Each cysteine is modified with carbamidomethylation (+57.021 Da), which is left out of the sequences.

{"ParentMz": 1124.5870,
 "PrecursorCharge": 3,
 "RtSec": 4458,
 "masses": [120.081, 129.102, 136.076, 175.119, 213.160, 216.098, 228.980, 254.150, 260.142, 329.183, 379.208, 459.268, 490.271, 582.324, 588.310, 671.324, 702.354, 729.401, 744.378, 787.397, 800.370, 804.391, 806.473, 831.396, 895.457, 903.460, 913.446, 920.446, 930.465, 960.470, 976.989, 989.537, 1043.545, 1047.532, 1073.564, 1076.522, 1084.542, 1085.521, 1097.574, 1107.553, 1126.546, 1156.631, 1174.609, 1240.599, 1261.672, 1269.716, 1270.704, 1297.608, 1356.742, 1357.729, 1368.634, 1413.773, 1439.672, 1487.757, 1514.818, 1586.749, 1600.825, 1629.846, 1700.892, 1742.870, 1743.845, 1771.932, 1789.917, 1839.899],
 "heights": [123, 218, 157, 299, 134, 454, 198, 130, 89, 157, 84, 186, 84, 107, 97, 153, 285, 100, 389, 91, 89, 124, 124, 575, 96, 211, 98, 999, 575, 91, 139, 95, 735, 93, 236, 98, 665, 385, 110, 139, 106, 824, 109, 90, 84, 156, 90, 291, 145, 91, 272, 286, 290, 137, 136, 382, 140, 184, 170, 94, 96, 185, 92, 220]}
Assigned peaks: 175.119 -> y1 +R | 459.268 -> y4 +GNI | 588.310 -> y5 +E | 702.354 -> y6 +N | 831.396 -> y7 +E | 930.465 -> y8 +V | 1043.545 -> y9 +L | 1156.631 -> y10 +I | 1269.716 -> y11 +I | 1356.742 -> y12 +S | 1413.773 -> y13 +G | 1514.818 -> y14 +T | 1629.846 -> y15 +D | 1700.892 -> y16 +A | 1771.932 -> y17 +A | 490.271 -> b4 | 804.391 -> b7 +NAE | 903.460 -> b8 +V | 960.470 -> b9 +G | 1073.564 -> b10 +I | 1174.609 -> b11 +T | 1487.757 -> b15 | 744.378 -> b15²⁺ | 1600.825 -> b16 +I | 913.446 -> y8-NH3 | 213.160 -> internal LV | 329.183 -> internal GITG | 120.081 -> immonium F
Peptide: DKFVNAEVGITGANAIAADTGSIILVENEGNIR
Conf.: confident
Other contenders: -
Chemical formula: C145H239N41O51
Calculated monoisotopic mass: 3370.7369 Da
Precursor mass error: +0.7 ppm
Share of listed intensity explained: 49%
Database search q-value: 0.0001
Residues whose order the peaks leave open: D1-V4, N5-E7, G12-A15, G30-I32

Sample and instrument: Conditions of this sample: organism: Metallosphaera javensis; material: whole cells; treatment: none (host monoculture). For digestion, trypsin was used. Recorded with HCD fragmentation (instrument: Orbitrap Exploris 480).